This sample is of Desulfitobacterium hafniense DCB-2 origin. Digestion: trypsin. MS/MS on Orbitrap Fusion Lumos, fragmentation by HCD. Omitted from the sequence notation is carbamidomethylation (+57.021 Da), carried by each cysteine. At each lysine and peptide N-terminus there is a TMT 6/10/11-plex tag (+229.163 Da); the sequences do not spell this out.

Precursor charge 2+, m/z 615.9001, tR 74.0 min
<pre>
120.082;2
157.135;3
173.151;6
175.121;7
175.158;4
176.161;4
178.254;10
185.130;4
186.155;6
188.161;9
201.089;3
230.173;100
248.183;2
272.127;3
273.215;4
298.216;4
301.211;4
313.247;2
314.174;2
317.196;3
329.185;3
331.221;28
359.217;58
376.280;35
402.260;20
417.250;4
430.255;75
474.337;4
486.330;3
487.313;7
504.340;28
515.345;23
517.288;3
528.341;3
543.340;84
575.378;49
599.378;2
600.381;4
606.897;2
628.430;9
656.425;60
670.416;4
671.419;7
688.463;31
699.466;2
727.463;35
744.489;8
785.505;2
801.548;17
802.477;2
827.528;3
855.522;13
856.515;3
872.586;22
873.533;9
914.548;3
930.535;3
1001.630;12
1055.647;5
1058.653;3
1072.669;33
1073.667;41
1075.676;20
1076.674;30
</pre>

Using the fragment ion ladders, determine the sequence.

The precursor ion at m/z 615.9001 carries charge 2+, so its neutral mass is 1229.786 Da.

y-ion ladder, read starting at the C-terminus, from H2O plus a proton (19.018):
y1 376.280: +357.262 = K(+229.16)
y2 504.340: +128.060 = Q
y3 575.378: +71.038 = A
y4 688.463: +113.085 = L/I
y5 801.548: +113.085 = L/I
y6 872.586: +71.038 = A
Delta (MH+ - last y): 358.21 = E with the terminal +229.16

With a proton (1.007) as the starting point, the b ladder from the N-terminus reads:
b1 359.217: +358.210 = E with the terminal +229.16
b2 430.255: +71.038 = A
b3 543.340: +113.085 = L/I
b4 656.425: +113.085 = L/I
b5 727.463: +71.038 = A
b6 855.522: +128.059 = Q
MH+ minus water minus the last b ion: 357.26 = K(+229.16)

Answer: the peptide is EALLAQK, with calculated mass 1229.775 Da. The ladders do not distinguish L from I.

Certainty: 0.99
Assignments: {"157.135": "int. AL-28", "185.130": "int. AL", "230.173": "cleaved tag", "298.216": "int. ALL", "331.221": "a1", "359.217": "b1", "376.280": "y1", "402.260": "a2", "430.255": "b2", "486.330": "y2-18", "487.313": "y2-17", "504.340": "y2", "515.345": "a3", "543.340": "b3", "575.378": "y3", "606.897": "p-18(2+)", "628.430": "a4", "656.425": "b4", "688.463": "y4", "699.466": "a5", "727.463": "b5", "801.548": "y5", "827.528": "a6", "855.522": "b6", "872.586": "y6"}